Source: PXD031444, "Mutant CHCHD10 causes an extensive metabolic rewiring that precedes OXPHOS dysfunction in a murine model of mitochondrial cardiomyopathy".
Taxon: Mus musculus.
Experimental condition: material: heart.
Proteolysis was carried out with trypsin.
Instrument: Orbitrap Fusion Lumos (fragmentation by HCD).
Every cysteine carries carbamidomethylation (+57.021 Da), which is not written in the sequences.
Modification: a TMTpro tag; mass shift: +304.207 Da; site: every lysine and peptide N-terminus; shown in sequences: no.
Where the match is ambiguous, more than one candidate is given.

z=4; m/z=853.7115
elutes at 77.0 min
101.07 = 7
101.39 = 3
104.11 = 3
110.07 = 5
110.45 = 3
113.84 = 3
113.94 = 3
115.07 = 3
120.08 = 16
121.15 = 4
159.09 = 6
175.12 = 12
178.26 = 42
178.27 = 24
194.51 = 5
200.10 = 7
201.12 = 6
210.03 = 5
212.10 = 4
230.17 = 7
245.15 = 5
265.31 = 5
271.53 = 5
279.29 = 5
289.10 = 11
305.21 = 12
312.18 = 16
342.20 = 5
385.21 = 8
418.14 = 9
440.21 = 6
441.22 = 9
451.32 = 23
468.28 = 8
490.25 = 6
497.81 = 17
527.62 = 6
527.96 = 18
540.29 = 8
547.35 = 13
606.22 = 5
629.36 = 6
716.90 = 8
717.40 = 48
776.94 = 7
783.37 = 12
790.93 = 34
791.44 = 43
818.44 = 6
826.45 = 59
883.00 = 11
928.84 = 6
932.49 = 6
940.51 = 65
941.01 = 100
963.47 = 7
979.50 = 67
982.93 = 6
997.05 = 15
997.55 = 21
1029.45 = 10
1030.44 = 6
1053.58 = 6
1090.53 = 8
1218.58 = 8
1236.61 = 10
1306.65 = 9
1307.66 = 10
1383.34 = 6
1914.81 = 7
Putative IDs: {"QKEVNEN[Ammonia-loss]FAIDLIAQQPVNEVEHR": 0.35, "QKEVN[Ammonia-loss]ENFAIDLIAQQPVNEVEHR": 0.35}
Measured neutral mass: 3410.817 Da
Ion assignments for the leading candidate:
m/z 175.12: y1
m/z 312.18: y2
m/z 441.22: y3
m/z 540.29: y4
m/z 783.37: y6
m/z 979.50: y8
m/z 490.25: y8^2+
m/z 1306.65: y11
m/z 497.81: b3^2+
m/z 547.35: b4^2+
m/z 717.40: b7^2+
m/z 790.93: b8^2+
m/z 826.45: b9^2+
m/z 883.00: b10^2+
m/z 940.51: b11^2+
m/z 997.05: b12^2+
m/z 1090.53: y9-17
m/z 1218.58: y10-17
m/z 200.10: internal-AQ
m/z 342.20: internal-IDL
m/z 440.21: internal-PVNE
m/z 101.07: Imm-Q
m/z 110.07: Imm-H
m/z 120.08: Imm-F
m/z 305.21: tag ion
m/z 791.44: b8^2+ isotope
m/z 941.01: b11^2+ isotope
m/z 997.55: b12^2+ isotope
m/z 1307.66: y11 isotope